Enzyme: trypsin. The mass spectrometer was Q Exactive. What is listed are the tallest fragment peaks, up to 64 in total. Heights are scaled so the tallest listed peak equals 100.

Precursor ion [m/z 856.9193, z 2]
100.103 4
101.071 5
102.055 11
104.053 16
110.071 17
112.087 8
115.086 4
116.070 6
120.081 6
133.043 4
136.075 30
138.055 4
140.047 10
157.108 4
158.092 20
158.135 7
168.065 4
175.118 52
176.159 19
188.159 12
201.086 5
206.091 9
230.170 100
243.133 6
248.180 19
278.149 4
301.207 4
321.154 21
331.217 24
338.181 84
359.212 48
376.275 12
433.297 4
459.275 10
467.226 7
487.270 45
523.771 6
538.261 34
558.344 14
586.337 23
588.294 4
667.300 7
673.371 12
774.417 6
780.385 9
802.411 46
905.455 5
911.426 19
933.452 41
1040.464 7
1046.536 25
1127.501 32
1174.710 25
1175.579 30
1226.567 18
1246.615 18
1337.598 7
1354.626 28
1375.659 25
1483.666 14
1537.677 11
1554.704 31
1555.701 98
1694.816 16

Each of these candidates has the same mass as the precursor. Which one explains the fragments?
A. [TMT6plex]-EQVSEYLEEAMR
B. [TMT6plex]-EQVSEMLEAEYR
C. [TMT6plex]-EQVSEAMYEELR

B, namely [TMT6plex]-EQVSEMLEAEYR. Totals of matched b and y ions: 11 for A, 21 for B and 11 for C.

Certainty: 99%
Fragment matches: 230.170 -> whole tag, 338.181 -> y2, 175.118 -> y1, 359.212 -> b1, 802.411 -> b5, 487.270 -> b2, 933.452 -> b6, 538.261 -> y4, 1127.501 -> y9, 136.075 -> Imm-Y, 1175.579 -> b8, 1354.626 -> y11, 1375.659 -> b10, 1046.536 -> b7, 331.217 -> a1, 586.337 -> b3, 321.154 -> y2-17, 158.092 -> y1-17, 911.426 -> y7, 1226.567 -> y10, 1246.615 -> b9, 104.053 -> Imm-M, 558.344 -> a3, 673.371 -> b4, 102.055 -> Imm-E, 459.275 -> a2, 780.385 -> y6, 112.087 -> Imm-R-17, 667.300 -> y5, 467.226 -> y3, 1040.464 -> y8, 1337.598 -> y11-17, 774.417 -> a5, 243.133 -> internal LE, 101.071 -> Imm-Q, 905.455 -> a6, 201.086 -> internal EA, 157.108 -> y1-18